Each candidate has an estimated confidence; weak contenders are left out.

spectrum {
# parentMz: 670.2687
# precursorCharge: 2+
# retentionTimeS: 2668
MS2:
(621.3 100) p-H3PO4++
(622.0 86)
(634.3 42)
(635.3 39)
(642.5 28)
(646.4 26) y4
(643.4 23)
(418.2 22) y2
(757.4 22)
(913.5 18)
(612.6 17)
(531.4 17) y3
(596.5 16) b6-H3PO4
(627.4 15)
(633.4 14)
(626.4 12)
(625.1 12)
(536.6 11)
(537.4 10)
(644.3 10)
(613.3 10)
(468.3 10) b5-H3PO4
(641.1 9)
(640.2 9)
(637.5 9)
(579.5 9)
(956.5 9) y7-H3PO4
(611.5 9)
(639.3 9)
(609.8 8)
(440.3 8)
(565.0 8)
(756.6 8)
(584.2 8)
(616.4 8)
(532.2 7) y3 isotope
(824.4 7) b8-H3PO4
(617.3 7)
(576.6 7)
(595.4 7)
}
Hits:
1. LGDS[Phospho]LQDLY[Phospho]R | 99%
Mods: phosphorylation on S4 and phosphorylation on Y9
Precursor error: -2.2 ppm
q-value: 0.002
Protein match: Connector enhancer of kinase suppressor of ras 2 (CNKSR2, Q8WXI2)
Neutral mass: 1338.523 Da
Order not fixed by the main ion series: L1-Q6, Y9-R10

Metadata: The sample was taken from Homo sapiens. The sample: strain: HEK293 SHP2 knockout; material: cells; genotype: SHP2 C459S/D425A substrate-trapping mutant; treatment: EGF; extract: global, PT66 phosphotyrosine antibody and PolyMAC enrichment. Digestion of the proteins employed trypsin. The instrument in this experiment was LTQ Orbitrap Velos; ions were fragmented by CID. Low-resolution MS/MS; allow 0.5 m/z on fragment masses.